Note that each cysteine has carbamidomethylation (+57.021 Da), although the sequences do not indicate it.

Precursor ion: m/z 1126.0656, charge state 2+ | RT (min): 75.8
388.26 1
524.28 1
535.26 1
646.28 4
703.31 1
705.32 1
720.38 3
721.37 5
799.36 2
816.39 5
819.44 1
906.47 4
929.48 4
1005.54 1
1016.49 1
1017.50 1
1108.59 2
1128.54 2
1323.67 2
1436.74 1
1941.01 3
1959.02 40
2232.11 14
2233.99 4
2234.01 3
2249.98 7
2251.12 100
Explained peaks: y(4) = 388.26, y(7) +SNM = 720.38, y(8) +V = 819.44, y(9) +S = 906.47, y(10) +V = 1005.54, y(19) = 1959.02, b(5) = 646.28, b(6) +G = 703.31, b(7) +I = 816.39, b(8) +L = 929.48, b(9) +S = 1016.49, y(19)-H2O = 1941.01, b(7)-NH3 = 799.36, b(10)-NH3 = 1128.54, precursor = 2251.12, internal-PQQGI = 524.28
Candidates:
  YEPQQGILSETVSVSNMGLAK: 99%
Mods: none; Calculated monoisotopic mass: 2250.1202 Da; Share of listed intensity explained: 81%; Bond coverage: 11 of 20; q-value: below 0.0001; Stretches of unproven order: Y1-E2, P3-Q5, E10-T11, S15-M17, G18-K21

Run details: Proteins were subjected to digestion with trypsin. These spectra were measured on timsTOF Pro.